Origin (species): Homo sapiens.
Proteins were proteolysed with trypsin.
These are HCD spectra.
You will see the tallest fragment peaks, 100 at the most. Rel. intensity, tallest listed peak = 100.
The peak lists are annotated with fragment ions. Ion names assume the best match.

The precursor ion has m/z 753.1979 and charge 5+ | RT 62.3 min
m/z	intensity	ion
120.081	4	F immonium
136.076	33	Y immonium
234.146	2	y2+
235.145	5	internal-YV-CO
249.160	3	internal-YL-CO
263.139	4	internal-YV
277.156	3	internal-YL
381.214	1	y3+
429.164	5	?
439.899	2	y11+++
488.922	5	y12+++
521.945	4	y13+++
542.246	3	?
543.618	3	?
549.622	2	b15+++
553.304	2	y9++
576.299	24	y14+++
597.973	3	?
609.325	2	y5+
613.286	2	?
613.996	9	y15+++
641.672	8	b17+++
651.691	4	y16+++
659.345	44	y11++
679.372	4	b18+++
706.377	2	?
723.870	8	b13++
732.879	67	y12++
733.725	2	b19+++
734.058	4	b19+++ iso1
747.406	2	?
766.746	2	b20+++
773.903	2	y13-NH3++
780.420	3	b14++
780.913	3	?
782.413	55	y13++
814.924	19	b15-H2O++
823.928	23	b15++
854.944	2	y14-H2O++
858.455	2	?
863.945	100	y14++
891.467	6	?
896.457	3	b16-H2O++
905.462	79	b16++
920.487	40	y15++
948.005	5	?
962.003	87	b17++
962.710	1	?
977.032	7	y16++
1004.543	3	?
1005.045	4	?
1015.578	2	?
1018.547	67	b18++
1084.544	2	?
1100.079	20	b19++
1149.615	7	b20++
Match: DFSIRSLADRLGDLSYLIYVFPDRPKDEVFSK
Assignment confidence: 90%
Molecular formula: C173H265N43O51
Precursor error: +1.8 ppm
Matched intensity: 94%
Bonds covered: 13 of 31
From protein: Signal transducer and activator of transcription 5A (STAT5A, P42229)
Residues: 650-681
Taxon: Homo sapiens
Measured neutral mass: 3760.953 Da